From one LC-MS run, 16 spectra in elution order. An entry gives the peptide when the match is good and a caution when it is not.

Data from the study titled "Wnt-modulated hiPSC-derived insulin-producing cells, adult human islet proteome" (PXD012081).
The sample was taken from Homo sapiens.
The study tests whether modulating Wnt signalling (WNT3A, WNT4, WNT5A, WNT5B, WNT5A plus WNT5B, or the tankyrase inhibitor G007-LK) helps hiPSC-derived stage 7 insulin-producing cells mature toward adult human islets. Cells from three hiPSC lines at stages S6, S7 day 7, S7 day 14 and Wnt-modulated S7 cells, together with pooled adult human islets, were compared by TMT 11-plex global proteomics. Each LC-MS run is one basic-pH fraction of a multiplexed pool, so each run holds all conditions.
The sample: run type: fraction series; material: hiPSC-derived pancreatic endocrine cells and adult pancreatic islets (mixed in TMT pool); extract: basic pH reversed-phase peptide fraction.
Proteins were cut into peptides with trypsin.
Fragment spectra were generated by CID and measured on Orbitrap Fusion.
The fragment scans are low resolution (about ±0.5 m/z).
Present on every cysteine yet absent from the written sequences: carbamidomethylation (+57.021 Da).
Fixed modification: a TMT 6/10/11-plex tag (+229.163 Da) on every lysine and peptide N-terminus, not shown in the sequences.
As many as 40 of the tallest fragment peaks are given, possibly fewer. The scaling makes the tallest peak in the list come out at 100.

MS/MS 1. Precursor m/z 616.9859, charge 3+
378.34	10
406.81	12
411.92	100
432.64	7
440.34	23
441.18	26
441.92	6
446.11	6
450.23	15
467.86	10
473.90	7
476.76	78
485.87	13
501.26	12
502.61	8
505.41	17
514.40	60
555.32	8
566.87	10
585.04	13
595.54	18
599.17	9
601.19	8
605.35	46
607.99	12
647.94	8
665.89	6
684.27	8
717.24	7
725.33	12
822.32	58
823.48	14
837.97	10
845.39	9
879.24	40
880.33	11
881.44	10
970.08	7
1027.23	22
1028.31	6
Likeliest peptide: GPNGEAGSAGPP(+15.99)GPP(+15.99)GLR
Match probability: 35%
Alternatives: nothing close
Neutral mass: 1847.936 Da
Ions assigned: 725.33 = y7, 822.32 = y8, 411.92 = y8++, 879.24 = y9, 440.34 = y9++, 684.27 = b5, 406.81 = b7++, 450.23 = b8++, 485.87 = b9++, 1027.23 = b10, 514.40 = b10++, 837.97 = b17++, 476.76 = b9-H2O++, 505.41 = b10-H2O++, 555.32 = y5 or b4, 823.48 = y8 M+1, 880.33 = y9 M+1, 1028.31 = b10 M+1

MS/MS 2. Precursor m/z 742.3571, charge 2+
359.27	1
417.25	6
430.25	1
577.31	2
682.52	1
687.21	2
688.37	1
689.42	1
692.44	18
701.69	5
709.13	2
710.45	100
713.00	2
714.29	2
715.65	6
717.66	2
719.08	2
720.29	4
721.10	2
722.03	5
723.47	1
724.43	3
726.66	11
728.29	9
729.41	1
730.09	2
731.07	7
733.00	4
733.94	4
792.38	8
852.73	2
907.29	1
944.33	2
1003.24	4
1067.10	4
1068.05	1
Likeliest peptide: EAFN(+0.98)M(+15.99)IDQNR
Match probability: 99%
Alternatives: nothing close
Chemical formula: C59[13C]4H99N16[15N]O22S; Neutral mass: 1482.700 Da
Ions assigned: 417.25 = y3, 792.38 = y6, 692.44 = b4

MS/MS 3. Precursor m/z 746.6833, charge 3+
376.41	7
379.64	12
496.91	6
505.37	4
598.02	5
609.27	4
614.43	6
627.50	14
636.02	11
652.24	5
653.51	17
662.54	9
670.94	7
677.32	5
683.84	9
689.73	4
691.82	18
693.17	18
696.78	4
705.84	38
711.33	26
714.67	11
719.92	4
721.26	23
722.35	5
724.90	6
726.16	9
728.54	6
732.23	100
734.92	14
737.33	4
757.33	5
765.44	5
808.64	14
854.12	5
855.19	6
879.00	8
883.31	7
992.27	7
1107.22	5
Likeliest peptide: not identified
Neutral mass: 2237.028 Da

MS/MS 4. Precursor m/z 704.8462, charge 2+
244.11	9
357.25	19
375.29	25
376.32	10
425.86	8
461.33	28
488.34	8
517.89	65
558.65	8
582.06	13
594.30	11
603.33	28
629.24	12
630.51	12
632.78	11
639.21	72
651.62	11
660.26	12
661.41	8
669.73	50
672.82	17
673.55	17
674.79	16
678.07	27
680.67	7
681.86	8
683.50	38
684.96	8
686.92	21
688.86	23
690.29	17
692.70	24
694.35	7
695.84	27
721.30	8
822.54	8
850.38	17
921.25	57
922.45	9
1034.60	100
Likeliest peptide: M(+15.99)TDQEAIQDL
Match probability: 80%
Alternatives: nothing close
Neutral mass: 1407.678 Da
Ions assigned: 375.29 = y3, 488.34 = y4, 721.30 = b4, 850.38 = b5, 921.25 = b6, 1034.60 = b7, 357.25 = y3-H2O, 695.84 = precursor-H2O++

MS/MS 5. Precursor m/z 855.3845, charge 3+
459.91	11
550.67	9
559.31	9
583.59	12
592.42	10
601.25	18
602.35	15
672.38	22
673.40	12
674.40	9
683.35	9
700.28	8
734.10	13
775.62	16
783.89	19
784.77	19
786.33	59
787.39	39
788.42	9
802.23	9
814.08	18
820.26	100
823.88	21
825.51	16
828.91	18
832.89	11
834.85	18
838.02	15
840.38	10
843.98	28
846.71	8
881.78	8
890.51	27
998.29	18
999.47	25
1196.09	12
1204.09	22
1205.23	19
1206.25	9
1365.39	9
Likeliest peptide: EVTINPDTTCGNDW(+31.99)VCEHR
Match probability: 40%
Alternatives: nothing close
Neutral mass: 2563.132 Da
Ions assigned: 601.25 = y4, 700.28 = y5, 783.89 = y12++, 559.31 = b3, 672.38 = b4, 786.33 = b5, 998.29 = b7, 823.88 = b13++, 881.78 = y14-NH3++, 673.40 = b4 M+1, 787.39 = b5 M+1

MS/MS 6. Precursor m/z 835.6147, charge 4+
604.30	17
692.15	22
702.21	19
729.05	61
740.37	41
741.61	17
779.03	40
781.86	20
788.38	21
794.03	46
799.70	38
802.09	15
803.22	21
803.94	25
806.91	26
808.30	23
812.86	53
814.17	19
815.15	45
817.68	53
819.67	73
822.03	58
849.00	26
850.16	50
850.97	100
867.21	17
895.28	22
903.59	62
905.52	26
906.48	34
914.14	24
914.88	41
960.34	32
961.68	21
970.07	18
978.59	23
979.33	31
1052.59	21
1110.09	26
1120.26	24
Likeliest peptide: FFTDYGCDM(+15.99)EQGSVCTYHPGAVHCVR as its M+1 isotope
Match probability: 98%
Alternatives: nothing close
Chemical formula: C140[13C]4H209N38[15N]O45S4; Protein match: Sushi domain-containing protein 2 (SUSD2, Q9UGT4); Residues: 327-352; Neutral mass: 3338.430 Da (M+1 peak)
Ions assigned: 895.28 = y8, 822.03 = y14++, 850.16 = y15++, 914.88 = y16++, 979.33 = y17++, 1052.59 = y18++, 702.21 = y18+++, 1110.09 = y19++, 867.21 = y22+++, 740.37 = b4, 903.59 = b5, 960.34 = b6, 1120.26 = b7, 970.07 = y17-H2O++, 905.52 = y23+++ or y16-H2O++

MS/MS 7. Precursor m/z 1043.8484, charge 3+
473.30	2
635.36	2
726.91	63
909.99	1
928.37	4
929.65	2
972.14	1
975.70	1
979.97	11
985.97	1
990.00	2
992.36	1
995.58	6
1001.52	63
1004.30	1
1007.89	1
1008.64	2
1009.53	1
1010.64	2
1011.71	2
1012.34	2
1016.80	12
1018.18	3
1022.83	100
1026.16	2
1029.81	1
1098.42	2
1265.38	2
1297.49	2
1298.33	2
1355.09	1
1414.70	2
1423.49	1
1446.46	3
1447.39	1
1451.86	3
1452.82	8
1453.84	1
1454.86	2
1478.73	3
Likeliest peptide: QDMEQAM(+31.99)TSSEM(+15.99)ANSLGLPALKDR
Match probability: 20%
Alternatives: QDM(+31.99)EQAMTSSEM(+15.99)ANSLGLPALKDR (prob. 15%)
Neutral mass: 3128.523 Da
Ions assigned (first sequence): 928.37 = y6, 1018.18 = y17++, 1016.80 = b16++

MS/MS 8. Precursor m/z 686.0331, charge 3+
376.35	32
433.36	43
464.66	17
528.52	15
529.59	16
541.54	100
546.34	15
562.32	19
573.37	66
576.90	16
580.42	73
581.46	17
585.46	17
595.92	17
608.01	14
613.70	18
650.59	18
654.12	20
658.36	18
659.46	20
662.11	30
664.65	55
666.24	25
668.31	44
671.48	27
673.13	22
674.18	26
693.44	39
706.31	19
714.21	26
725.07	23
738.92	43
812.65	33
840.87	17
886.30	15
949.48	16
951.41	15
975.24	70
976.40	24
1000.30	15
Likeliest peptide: W(+15.99)NCPTAPGPHLFGK
Match probability: 70%
Alternatives: nothing close
Neutral mass: 2055.077 Da
Ions assigned: 376.35 = y1, 433.36 = y2, 580.42 = y3, 693.44 = y4, 541.54 = y8++, 576.90 = y9++, 546.34 = b2, 706.31 = b3, 613.70 = b9++, 738.92 = b11++, 812.65 = b12++, 840.87 = b13++, 581.46 = y3 M+1

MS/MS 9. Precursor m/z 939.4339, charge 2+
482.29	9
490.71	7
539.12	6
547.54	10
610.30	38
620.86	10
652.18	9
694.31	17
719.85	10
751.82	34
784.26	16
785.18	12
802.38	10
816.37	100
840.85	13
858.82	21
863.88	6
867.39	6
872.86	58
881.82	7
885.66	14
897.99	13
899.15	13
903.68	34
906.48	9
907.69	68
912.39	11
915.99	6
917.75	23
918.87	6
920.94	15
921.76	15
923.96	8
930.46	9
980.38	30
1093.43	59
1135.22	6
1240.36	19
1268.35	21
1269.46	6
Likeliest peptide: DHQPCIIFM(+15.99)DEID
Match probability: 99%
Alternatives: nothing close
Chemical formula: C78[13C]4H125N18[15N]O27S2; Protein match: 26S proteasome regulatory subunit 10B (PSMC6, P62333); Residues: 224-236; Neutral mass: 1876.853 Da
Ions assigned: 1268.35 = y10, 482.29 = b2, 610.30 = b3, 867.39 = b5, 980.38 = b6, 490.71 = b6++, 1093.43 = b7, 1240.36 = b8, 620.86 = b8++, 694.31 = b9++, 751.82 = b10++, 816.37 = b11++, 872.86 = b12++, 863.88 = b12-H2O++, 930.46 = precursor-H2O++, 1269.46 = y10 M+1

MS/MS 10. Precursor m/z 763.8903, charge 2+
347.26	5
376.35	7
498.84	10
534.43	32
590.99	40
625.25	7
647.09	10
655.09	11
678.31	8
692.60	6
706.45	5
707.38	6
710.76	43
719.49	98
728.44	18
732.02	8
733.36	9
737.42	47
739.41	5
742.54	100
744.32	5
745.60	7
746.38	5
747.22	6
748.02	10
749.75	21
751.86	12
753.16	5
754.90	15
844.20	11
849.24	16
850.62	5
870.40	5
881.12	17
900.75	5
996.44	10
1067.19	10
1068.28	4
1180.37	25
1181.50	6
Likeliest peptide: FQSSAVM(+15.99)ALQEA
Match probability: 80%
Alternatives: nothing close
Neutral mass: 1525.766 Da
Ions assigned: 678.31 = y6, 849.24 = b6, 996.44 = b7, 1067.19 = b8, 1180.37 = b9, 732.02 = b5-H2O, 733.36 = b5-NH3, 754.90 = precursor-H2O++, 1068.28 = b8 M+1, 1181.50 = b9 M+1

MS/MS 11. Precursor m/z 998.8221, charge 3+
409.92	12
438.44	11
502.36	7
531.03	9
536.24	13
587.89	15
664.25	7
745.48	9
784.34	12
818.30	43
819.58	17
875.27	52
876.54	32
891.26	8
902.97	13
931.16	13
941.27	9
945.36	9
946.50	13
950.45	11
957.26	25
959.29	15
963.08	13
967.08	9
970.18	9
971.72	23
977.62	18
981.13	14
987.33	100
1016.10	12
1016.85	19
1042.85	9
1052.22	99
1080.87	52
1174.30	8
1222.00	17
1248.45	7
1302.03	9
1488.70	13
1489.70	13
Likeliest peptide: DSGEEAHDYEVDINGLEILECK as its M+1 isotope
Match probability: 25%
Alternatives: M(+15.99)AASAAAASAAAASAASGSPGPGEGSAGGEK as its M+2 isotope (prob. 15%)
Neutral mass: 2993.444 Da (M+1 peak)
Ions assigned (first sequence): 536.24 = y2, 818.30 = b6, 409.92 = b6++, 931.16 = b15++, 987.33 = b16++, 1052.22 = b17++

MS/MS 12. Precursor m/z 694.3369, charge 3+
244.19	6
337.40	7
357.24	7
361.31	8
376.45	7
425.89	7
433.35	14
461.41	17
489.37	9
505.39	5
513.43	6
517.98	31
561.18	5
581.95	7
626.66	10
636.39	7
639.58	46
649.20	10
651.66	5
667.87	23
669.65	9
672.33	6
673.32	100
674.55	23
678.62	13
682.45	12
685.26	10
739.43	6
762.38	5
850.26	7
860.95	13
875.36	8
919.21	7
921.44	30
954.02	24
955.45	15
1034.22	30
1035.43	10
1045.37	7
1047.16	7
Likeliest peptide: M(+15.99)TDQEAIQDLW(+15.99)QWR
Match probability: 35%
Alternatives: nothing close
Neutral mass: 2079.989 Da
Ions assigned: 361.31 = y2, 489.37 = y3, 850.26 = b5, 921.44 = b6, 461.41 = b6++, 1034.22 = b7, 517.98 = b7++, 581.95 = b8++, 639.58 = b9++, 860.95 = b12++, 954.02 = b13++, 673.32 = y4-H2O

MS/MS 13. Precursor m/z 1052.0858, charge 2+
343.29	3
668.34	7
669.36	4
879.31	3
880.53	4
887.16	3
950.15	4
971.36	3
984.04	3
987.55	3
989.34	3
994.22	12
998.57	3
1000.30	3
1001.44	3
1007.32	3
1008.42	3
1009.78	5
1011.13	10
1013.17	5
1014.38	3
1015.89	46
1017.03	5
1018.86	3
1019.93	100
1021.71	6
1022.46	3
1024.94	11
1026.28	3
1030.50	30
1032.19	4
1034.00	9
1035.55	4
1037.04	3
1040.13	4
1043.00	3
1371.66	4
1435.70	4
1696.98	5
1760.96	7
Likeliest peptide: LPIDENQLALEM(+15.99)NK as its M+1 isotope
Match probability: 35%
Alternatives: LPIDEN(+0.98)QLALEM(+15.99)NK (prob. 5%)
Neutral mass: 2102.157 Da (M+1 peak)
Ions assigned (first sequence): 879.31 = y5, 950.15 = y6, 880.53 = y13++, 343.29 = b1, 668.34 = b4

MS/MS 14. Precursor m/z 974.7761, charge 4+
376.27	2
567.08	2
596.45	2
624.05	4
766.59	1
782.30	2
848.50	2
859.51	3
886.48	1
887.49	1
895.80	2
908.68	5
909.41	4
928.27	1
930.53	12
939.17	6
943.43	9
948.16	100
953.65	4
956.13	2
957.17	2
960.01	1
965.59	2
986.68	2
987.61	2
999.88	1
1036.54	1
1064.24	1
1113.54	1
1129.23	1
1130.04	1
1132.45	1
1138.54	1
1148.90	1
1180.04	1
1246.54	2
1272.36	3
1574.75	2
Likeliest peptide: not identified
Neutral mass: 3895.075 Da

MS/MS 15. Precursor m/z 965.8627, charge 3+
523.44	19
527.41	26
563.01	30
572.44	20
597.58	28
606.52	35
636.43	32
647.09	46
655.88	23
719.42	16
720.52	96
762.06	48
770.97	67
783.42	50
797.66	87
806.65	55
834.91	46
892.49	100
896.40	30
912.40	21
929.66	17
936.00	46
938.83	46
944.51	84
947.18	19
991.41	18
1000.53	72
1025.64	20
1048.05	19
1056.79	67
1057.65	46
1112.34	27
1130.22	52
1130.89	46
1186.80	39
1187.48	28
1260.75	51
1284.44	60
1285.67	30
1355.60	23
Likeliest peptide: KN(-17.03)GQLAASVETAGDSELFLM(+15.99)K
Match probability: 55%
Alternatives: KNGQ(-17.03)LAASVETAGDSELFLM(+15.99)K (prob. 15%)
Neutral mass: 2894.566 Da
Ions assigned (first sequence): 523.44 = y2, 636.43 = y3, 783.42 = y4, 896.40 = y5, 1025.64 = y6, 1112.34 = y7, 1284.44 = y9, 1355.60 = y10, 527.41 = b6++, 563.01 = b7++, 606.52 = b8++, 655.88 = b9++, 720.52 = b10++, 770.97 = b11++, 806.65 = b12++, 834.91 = b13++, 892.49 = b14++, 936.00 = b15++, 1000.53 = b16++, 1056.79 = b17++, 1130.89 = b18++, 1187.48 = b19++, 1260.75 = b20++, 991.41 = b16-H2O++, 1048.05 = b17-H2O++

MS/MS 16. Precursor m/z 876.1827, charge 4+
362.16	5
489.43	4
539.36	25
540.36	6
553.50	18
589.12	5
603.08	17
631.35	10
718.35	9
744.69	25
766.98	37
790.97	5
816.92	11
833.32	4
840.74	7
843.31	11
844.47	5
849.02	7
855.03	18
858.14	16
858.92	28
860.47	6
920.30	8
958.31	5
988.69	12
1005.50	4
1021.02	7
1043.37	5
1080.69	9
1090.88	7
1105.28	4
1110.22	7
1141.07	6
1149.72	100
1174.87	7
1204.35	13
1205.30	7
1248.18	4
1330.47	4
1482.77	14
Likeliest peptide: SGDAAIVDM(+15.99)VPGKPM(+31.99)CVESFSDYPPLGR
Match probability: 35%
Alternatives: nothing close
Neutral mass: 3500.702 Da
Ions assigned: 539.36 = y5, 1149.72 = y18++, 766.98 = y18+++, 849.02 = y20+++, 1330.47 = y21++, 920.30 = y22+++, 1005.50 = y25+++, 489.43 = b3, 631.35 = b5, 744.69 = b6, 553.50 = b9++, 1204.35 = b10, 603.08 = b10++, 858.92 = b13++, 988.69 = b15++, 540.36 = y5 M+1, 1205.30 = b10 M+1